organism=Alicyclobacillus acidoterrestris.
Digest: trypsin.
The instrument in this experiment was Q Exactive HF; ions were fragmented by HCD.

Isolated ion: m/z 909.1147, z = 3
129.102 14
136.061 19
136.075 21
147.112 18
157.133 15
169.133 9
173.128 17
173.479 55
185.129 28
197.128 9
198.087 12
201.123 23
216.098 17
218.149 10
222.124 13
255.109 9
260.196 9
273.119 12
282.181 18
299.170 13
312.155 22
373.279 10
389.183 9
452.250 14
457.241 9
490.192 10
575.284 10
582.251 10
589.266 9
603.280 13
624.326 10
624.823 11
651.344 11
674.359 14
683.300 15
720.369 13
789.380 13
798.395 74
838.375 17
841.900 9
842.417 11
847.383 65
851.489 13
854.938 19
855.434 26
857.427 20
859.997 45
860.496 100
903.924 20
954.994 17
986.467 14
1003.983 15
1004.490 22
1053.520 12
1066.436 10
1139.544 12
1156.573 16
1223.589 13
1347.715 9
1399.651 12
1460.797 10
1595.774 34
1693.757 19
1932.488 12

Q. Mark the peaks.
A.
147.11: y1
218.15: y2
452.25: y4
651.34: y7
1693.76: y16
847.38: y16^2
903.92: y17^2
1003.98: y19^2
1053.52: y20^2
185.13: b2
299.17: b3
457.24: b5
129.10: y1-H2O
201.12: y2-NH3
720.37: y8-H3PO4
857.43: y9-H3PO4
986.47: y10-H3PO4
1066.44: y10-H2O
1156.57: y12-H3PO4
683.30: y13-NH3^2
1399.65: y14-H3PO4
1595.77: y16-H3PO4
798.40: y16-H3PO4^2
838.38: y16-H2O^2
854.94: y17-H3PO4^2
954.99: y19-H3PO4^2
603.28: b6-NH3
789.38: b8-NH3
157.13: a2
169.13: internal-PV-CO
197.13: internal-PV
198.09: internal-NT-H2O
216.10: internal-NT
255.11: internal-NTG-H2O
273.12: internal-NTG
312.16: internal-PVD
136.08: imm. Y
855.43: y17-H3PO4^2 13C
1004.49: y19^2 13C

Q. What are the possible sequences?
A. LANTGYVSILPVDQGIEHS[+79.9663]AGASFAK (0.99)

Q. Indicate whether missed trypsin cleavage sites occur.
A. There are none.

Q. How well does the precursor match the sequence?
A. Computed m/z 909.1126, giving +2.3 ppm error.

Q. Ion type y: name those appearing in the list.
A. y1, y2, y4, y7, y16, y17, y19 and y20.

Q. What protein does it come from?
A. fructose-bisphosphate aldolase (K1I37_16245, T0CVP0), residues 63 to 88.